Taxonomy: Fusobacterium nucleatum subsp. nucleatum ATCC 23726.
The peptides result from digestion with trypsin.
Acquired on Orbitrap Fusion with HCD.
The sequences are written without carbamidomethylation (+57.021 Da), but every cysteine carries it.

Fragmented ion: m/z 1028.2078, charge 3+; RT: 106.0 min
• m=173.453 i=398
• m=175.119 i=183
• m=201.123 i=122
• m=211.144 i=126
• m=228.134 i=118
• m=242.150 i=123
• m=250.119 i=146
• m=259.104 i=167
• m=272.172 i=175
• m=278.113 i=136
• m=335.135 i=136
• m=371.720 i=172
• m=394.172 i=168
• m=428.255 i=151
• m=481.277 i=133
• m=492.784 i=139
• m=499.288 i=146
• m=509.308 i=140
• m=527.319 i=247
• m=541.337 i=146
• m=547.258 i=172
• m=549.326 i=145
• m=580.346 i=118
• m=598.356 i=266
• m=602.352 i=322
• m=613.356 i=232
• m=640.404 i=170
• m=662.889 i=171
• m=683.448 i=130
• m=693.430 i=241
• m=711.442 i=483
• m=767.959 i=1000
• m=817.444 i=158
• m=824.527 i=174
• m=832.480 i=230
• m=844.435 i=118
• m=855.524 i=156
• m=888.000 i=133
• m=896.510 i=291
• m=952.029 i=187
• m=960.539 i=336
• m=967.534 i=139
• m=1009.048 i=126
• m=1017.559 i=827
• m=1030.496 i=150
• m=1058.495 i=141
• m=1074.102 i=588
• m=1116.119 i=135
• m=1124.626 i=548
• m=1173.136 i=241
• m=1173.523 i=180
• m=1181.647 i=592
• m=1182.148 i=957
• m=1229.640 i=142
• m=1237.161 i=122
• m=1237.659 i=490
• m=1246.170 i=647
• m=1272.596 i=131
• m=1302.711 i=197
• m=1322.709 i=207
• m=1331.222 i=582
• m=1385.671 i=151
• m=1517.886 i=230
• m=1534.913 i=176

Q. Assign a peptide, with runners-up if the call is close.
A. {"GSNYGLENTLNQQEPIVQIELGASVRPR": "99%"}

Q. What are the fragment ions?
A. y1 175.119; int. PI 211.144; int. LN 228.134; int. QI 242.150; int. NY-CO 250.119; b3 259.104; y2 272.172; int. NY 278.113; int. NYG 335.135; y7++ 371.720; y9++ 492.784; y10++ 549.326; y11++ 613.356; y12++ 662.889; y14++ 767.959; y15++ 832.480; y8 855.524; y16-NH3++ 888.000; y16++ 896.510; y17-NH3++ 952.029; y17++ 960.539; y9-NH3 967.534; y18-NH3++ 1009.048; y18++ 1017.559; y19++ 1074.102; y20-NH3++ 1116.119; y20++ 1124.626; y21-NH3++ 1173.136; y21++ 1181.647; y21++ M+1 1182.148; y22-H2O++ 1237.161; y22-NH3++ 1237.659; y22++ 1246.170; y23++ 1302.711; y24-NH3++ 1322.709; y24++ 1331.222; y14-NH3 1517.886; y14 1534.913

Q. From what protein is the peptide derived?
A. Autotransporter beta-domain protein (HMPREF0397_1283, D5RDJ8), residues 173 to 200.